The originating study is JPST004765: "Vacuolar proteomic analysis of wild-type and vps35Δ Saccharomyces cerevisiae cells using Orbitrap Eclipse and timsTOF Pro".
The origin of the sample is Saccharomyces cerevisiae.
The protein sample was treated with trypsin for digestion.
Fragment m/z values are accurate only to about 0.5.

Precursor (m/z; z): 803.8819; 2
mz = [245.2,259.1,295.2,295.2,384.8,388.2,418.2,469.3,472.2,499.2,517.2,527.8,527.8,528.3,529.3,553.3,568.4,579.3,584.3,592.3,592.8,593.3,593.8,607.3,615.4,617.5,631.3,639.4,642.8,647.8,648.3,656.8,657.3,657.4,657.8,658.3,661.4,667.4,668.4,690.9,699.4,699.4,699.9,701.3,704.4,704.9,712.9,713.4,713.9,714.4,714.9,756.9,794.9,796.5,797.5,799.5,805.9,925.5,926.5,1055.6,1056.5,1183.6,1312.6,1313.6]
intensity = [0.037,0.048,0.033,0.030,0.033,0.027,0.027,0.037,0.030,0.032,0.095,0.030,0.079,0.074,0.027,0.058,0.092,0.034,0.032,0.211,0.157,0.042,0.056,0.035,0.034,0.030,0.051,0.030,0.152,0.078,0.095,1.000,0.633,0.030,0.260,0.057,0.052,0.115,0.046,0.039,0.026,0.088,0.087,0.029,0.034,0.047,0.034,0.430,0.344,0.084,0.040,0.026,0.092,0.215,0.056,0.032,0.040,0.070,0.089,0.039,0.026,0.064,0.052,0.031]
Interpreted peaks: y_2 +IY at 295.2, y_4 +EE at 553.3, b_5 at 568.4, b_6 +V at 667.4, b_7 +E at 796.5, b_8 +E at 925.5, b_10 +EE at 1183.6, b_10++ at 592.3, b_11 +E at 1312.6, b_11++ at 656.8, b_12++ +I at 713.4, a_6 at 639.4, precursor-H2O++ at 794.9, b_6 13C at 668.4, b_7 13C at 797.5, b_11 13C at 1313.6
Peptide candidates:
  SRPLNVEEEEEIY | very high
PTMs: none
Monoisotopic mass: 1605.7522 Da
Explained intensity: 42%
Cleavages seen: 8 of 12
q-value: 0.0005
Source protein: Iron transporter FTH1 (FTH1, P38310)
Protein's organism: Saccharomyces cerevisiae
Cleavage: one end was not made by the enzyme